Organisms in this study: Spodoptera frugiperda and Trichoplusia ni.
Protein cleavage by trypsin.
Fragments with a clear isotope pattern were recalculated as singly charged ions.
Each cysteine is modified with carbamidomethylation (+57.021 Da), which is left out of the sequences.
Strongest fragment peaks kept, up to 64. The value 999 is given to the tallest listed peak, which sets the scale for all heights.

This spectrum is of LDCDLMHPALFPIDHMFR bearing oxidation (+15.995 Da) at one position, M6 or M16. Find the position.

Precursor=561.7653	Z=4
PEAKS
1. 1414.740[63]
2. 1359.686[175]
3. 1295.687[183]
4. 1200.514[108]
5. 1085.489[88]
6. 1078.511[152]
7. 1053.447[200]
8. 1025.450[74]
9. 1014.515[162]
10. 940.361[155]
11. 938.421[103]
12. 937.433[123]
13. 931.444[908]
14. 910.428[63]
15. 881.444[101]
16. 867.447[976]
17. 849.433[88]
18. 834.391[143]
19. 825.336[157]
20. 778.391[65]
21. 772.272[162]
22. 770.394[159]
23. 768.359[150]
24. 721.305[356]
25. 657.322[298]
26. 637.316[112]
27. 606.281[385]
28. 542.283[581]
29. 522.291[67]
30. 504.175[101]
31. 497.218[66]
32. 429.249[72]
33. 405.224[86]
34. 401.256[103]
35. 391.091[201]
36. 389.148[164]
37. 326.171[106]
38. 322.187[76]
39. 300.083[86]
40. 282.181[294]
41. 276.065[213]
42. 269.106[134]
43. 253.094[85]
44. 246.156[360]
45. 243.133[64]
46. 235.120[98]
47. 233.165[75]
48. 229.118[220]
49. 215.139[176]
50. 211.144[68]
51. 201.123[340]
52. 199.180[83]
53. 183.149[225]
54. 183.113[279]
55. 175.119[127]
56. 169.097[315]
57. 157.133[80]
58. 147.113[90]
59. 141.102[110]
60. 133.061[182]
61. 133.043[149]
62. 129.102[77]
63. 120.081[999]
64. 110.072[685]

Supporting ion data: y4+ at 606.281, y5+ at 721.305 and y7+ at 931.444. Fit: M16, not M6. Answer: M16 (LDCDLMHPALFPIDHM[Oxidation]FR).

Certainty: 99%
Fragment matches: imm. H (110.072) | imm. F (120.081) | imm. C(cam) (133.043) | y1+ (175.119) | a2+ (201.123) | b2+ (229.118) | internal-PAL (282.181) | y2+ (322.187) | internal-PID (326.171) | b3+ (389.148) | internal-DCD (391.091) | y3-CH4SO+ (405.224) | internal-PALF (429.249) | internal-DLMH (497.218) | b4+ (504.175) | y4-CH4SO+ (542.283) | y4+ (606.281) | y5+ (721.305) | y6-CH4SO+ (770.394) | y6+ (834.391) | y7-CH4SO+ (867.447) | y7+ (931.444) | y8-CH4SO+ (1014.515) | a9+ (1025.450) | b9+ (1053.447) | y8+ (1078.511) | y11-CH4SO+ (1295.687) | y11+ (1359.686)